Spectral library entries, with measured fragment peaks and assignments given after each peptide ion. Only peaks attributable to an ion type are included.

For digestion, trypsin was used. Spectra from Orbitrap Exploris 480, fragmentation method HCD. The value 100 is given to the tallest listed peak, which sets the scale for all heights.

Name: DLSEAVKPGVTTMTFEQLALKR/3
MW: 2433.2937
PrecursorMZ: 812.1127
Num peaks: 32
104.054 23 immonium M
120.081 46 immonium F
175.121 28 y1+
201.124 91 a2+
229.120 56 b2+
288.121 21 internal SEA
316.154 14 b3+
427.186 17 b4-H2O+
487.337 27 y4+
502.798 12 y8++
516.233 30 b5+
553.325 22 y9++
600.427 25 y5+
615.308 42 b6+
719.899 18 y12++
728.485 26 y6+
736.073 19 y20+++
806.123 21 p-H2O+++
806.442 32 p-NH3+++
846.461 100 y15++
857.519 49 y7+
910.518 62 y16++
960.044 19 y17++
995.567 26 y18++
1004.589 50 y8+
1060.095 23 y19++
1095.100 17 y20-NH3++
1103.609 33 y20++
1104.108 50 y20++ isotope
1105.644 56 y9+
1236.682 21 y10+
1691.929 18 y15+
Confidence: 0.99